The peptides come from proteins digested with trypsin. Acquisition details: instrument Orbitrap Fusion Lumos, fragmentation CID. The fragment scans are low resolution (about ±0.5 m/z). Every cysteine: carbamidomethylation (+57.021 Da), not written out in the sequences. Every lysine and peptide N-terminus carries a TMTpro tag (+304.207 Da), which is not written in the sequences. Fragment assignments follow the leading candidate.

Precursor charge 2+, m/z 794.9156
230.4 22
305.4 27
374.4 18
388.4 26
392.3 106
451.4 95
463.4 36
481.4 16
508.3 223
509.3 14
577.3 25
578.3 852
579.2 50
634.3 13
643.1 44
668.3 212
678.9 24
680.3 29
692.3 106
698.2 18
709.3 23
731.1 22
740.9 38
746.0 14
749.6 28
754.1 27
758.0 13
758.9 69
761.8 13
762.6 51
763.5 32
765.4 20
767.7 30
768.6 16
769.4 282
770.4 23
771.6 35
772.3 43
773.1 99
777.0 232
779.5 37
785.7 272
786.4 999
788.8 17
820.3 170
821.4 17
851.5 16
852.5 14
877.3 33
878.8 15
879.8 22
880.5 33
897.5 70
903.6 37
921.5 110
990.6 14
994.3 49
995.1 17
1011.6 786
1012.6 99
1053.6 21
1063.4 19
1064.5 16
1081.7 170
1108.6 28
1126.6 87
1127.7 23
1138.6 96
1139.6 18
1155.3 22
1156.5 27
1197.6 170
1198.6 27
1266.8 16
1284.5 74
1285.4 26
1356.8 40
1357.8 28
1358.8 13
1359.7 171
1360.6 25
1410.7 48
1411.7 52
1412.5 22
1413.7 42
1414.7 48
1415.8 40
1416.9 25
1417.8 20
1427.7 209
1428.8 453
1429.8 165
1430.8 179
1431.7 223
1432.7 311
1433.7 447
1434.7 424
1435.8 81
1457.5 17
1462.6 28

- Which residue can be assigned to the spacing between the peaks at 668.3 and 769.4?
  It works out to 101.1, which fits threonine (T) (residue mass 101.0).

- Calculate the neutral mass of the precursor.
  Neutral mass = 2 × (m/z − 1.00728) = 1587.817 Da.

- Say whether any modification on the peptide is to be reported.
  No modification to report.

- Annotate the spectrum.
  451.4 [y1]; 508.3 [y2]; 668.3 [y3]; 769.4 [y4]; 897.5 [y5]; 1011.6 [y6]; 1126.6 [y7]; 1197.6 [y8]; 392.3 [b1]; 463.4 [b2]; 578.3 [b3]; 692.3 [b4]; 820.3 [b5]; 921.5 [b6]; 1138.6 [b8]; 880.5 [y5-NH3]; 1108.6 [y7-H2O]; 903.6 [b6-H2O]; 1053.6 [a7]; 785.7 [precursor-H2O++]; 509.3 [y2 M+1]; 579.2 [b3 M+1]; 770.4 [y4 M+1]; 821.4 [b5 M+1]; 1012.6 [y6 M+1]; 1127.7 [y7 M+1]; 1139.6 [b8 M+1]; 1198.6 [y8 M+1]

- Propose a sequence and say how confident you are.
  SADNQTCGK
Confidence in the match: 0.99

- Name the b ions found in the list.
  b1, b2, b3, b4, b5, b6 and b8.

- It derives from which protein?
  YLP motif-containing protein 1 (YLPM1, P49750), residues 1961 to 1969.